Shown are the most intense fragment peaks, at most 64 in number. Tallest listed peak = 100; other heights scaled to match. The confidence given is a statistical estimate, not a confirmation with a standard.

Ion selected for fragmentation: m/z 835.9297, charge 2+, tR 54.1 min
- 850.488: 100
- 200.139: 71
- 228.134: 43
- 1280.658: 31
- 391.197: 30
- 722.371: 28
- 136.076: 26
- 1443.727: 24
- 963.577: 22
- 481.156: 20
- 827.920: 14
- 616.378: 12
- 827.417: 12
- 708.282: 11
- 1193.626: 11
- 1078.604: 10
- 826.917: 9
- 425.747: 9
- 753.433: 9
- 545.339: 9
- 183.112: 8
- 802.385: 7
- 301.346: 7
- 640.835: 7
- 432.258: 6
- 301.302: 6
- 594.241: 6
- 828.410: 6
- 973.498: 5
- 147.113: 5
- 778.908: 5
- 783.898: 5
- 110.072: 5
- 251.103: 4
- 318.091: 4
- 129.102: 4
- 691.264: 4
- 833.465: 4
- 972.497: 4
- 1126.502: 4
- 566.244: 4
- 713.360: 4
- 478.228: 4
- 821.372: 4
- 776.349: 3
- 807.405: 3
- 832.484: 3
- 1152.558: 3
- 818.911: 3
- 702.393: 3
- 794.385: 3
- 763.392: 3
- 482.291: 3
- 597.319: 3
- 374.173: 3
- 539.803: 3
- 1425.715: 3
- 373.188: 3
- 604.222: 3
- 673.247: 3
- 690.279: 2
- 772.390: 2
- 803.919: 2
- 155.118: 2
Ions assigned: y1 +K = 147.11, y3 +RE = 432.26, y4 +L = 545.34, y5 +A = 616.38, y6 +H = 753.43, y7 +P = 850.49, y7^2 = 425.75, y8 +I = 963.58, y8^2 = 482.29, y9 +D = 1078.60, y9^2 = 539.80, y10 +D = 1193.63, y10^2 = 597.32, y11 +S = 1280.66, y11^2 = 640.84, y12 +Y = 1443.73, y12^2 = 722.37, y13^2 +L = 778.91, b2 +NL = 228.13, b3 +Y = 391.20, b4 +S = 478.23, b6 +DD = 708.28, b7 +I = 821.37, b10 +PHA = 1126.50, y1-H2O = 129.10, y7-H2O = 832.48, y7-NH3 = 833.47, y12-H2O = 1425.72, y12-H2O^2 = 713.36, b3-H2O = 373.19, b3-NH3 = 374.17, b6-H2O = 690.28, b6-NH3 = 691.26, a2 = 200.14, precursor-H2O^2 = 826.92, precursor-NH3^2 = 827.42, int(YS) = 251.10, int(SDD) = 318.09, int(YSDD) = 481.16, imm H = 110.07, imm Y = 136.08, precursor-NH3^2 isotope = 827.92
Possible identities:
- NLYSDDIPHALREK (prob. 0.99)
Calculated mass: 1669.8424 Da
Precursor error: +1.5 ppm
Bond coverage: 12 of 13
Source protein: Eukaryotic translation initiation factor 3 subunit E (Eif3e, P60229)
Protein's organism: Mus musculus
Observed mass: 1669.845 Da
Residues whose order the peaks leave open: R12-E13

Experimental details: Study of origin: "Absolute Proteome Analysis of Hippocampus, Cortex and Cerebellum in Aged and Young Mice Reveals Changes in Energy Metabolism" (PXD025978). Sample origin: Mus musculus. Protein digestion was performed with trypsin. Instrument = Q Exactive HF; fragmentation = HCD.